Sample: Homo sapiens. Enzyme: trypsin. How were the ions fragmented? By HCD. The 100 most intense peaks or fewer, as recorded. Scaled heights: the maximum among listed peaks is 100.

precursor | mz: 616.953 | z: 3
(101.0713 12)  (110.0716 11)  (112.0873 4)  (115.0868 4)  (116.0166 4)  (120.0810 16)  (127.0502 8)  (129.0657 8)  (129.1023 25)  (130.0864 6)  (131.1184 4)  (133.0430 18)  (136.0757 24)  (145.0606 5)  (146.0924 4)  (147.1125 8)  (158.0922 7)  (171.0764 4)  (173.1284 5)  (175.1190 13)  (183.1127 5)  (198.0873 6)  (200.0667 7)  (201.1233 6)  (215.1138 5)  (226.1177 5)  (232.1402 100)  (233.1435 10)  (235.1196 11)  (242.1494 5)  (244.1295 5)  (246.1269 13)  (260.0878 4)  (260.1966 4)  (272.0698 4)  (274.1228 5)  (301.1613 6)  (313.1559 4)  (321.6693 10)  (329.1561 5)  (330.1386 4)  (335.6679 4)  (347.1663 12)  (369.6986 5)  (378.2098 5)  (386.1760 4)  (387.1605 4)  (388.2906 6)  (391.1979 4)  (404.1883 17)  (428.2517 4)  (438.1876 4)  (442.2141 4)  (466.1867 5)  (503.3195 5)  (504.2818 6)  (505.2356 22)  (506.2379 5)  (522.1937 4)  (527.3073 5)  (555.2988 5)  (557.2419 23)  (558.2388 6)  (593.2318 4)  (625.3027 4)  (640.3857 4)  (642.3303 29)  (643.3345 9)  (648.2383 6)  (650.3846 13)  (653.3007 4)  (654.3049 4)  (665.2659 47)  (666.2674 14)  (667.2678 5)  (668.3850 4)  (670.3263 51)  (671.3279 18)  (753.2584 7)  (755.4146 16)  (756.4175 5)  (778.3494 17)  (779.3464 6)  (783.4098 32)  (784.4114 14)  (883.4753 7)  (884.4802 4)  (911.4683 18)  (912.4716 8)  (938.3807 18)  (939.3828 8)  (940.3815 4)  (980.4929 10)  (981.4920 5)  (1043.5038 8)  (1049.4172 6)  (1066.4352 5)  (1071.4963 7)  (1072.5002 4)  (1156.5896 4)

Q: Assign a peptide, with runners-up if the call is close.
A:
1. DNRGNLLQC[+57.0215]IC[+57.0215]TGN[+0.9840]GR | 0.99

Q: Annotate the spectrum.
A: [(175.1190, "y1"), (232.1402, "y2"), (347.1663, "y3"), (404.1883, "y4"), (505.2356, "y5"), (665.2659, "y6"), (778.3494, "y7"), (938.3807, "y8"), (1066.4352, "y9"), (386.1760, "b3"), (557.2419, "b5"), (670.3263, "b6"), (335.6679, "b6^2"), (783.4098, "b7"), (911.4683, "b8"), (1071.4963, "b9"), (158.0922, "y1-17"), (215.1138, "y2-17"), (329.1561, "y3-18"), (330.1386, "y3-17"), (387.1605, "y4-17"), (648.2383, "y6-17"), (1049.4172, "y9-17"), (653.3007, "b6-17"), (642.3303, "a6"), (755.4146, "a7"), (883.4753, "a8"), (1043.5038, "a9"), (242.1494, "internal LQ"), (246.1269, "internal C[+57.0215]I-28"), (274.1228, "internal C[+57.0215]I"), (442.2141, "internal NRGN"), (101.0713, "Imm-Q"), (112.0873, "Imm-R-17"), (133.0430, "Imm-C(cam)"), (233.1435, "y2 13C"), (506.2379, "y5 13C"), (643.3345, "a6 13C"), (666.2674, "y6 13C"), (667.2678, "y6 13C2"), (671.3279, "b6 13C"), (756.4175, "a7 13C"), (779.3464, "y7 13C"), (784.4114, "b7 13C"), (884.4802, "a8 13C"), (912.4716, "b8 13C"), (939.3828, "y8 13C"), (940.3815, "y8 13C2"), (1072.5002, "b9 13C")]

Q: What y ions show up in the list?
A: y1, y2, y3, y4, y5, y6, y7, y8 and y9.